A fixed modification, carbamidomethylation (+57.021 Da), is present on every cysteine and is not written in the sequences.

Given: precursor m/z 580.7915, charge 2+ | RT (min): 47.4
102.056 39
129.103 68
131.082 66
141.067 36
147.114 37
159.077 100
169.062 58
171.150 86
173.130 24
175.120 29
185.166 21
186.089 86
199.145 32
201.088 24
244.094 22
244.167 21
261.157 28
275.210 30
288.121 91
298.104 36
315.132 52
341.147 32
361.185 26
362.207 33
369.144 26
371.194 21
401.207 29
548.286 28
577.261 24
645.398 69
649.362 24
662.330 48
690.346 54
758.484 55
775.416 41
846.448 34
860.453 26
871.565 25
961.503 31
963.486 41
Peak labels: Imm-E 102.056, y1-H2O 129.103, y1 147.114, b2-NH3 169.062, b2 186.089, y2 261.157, b3-NH3 298.104, b3 315.132, y3 362.207, b4-NH3 369.144, y4 548.286, y5 662.330, y6 775.416, y7 846.448
Peptide candidates:
1. ANEAINWTNK	0.99
PTMs: none
Formula: C50H77N15O17
Calculated mass: 1159.5622 Da
Precursor error: +5.4 ppm
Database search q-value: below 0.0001
Order not fixed by the main ion series: A1-N2

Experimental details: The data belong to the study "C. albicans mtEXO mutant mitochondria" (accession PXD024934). This one is from Candida albicans. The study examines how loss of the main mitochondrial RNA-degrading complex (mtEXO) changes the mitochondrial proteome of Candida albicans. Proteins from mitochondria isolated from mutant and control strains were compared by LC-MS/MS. Sample details: material: isolated mitochondria; extract: FASP trypsin digest. Proteolytic enzyme: trypsin. Fragmentation by HCD; spectra measured on LTQ Orbitrap Elite.